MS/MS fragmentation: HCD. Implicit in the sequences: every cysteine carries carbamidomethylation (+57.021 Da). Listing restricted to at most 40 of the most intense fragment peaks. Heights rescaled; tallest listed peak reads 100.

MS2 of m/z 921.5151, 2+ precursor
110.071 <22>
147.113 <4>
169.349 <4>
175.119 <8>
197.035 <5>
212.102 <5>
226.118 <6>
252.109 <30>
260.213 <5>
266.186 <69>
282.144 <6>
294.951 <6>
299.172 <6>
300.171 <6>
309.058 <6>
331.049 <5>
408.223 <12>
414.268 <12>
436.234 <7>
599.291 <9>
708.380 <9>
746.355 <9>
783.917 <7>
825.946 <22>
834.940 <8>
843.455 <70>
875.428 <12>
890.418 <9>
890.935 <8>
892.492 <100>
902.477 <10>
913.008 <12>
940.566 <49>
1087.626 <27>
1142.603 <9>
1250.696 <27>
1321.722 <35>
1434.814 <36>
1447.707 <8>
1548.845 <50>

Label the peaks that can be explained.
- 175.12: y1
- 940.57: y9
- 1087.63: y10
- 1250.70: y11
- 1321.72: y12
- 1434.81: y13
- 1548.85: y14
- 843.46: y15^2
- 902.48: b7
- 300.17: y3-NH3
- 834.94: y15-NH3^2
- 825.95: b15-NH3^2
- 913.01: prec-NH3^2
- 226.12: internal-PQ
- 252.11: internal-HN
- 299.17: internal-NIA
- 436.23: internal-HNIA
- 110.07: Imm-H

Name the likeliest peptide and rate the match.
RHNIAYFPQIVSVAAR
Certainty: 90%

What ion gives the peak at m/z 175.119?
The annotation at m/z 175.119 is y1, which stands for the last residue (R), charge 1+.

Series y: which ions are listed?
y1, y9, y10, y11, y12, y13, y14 and y15.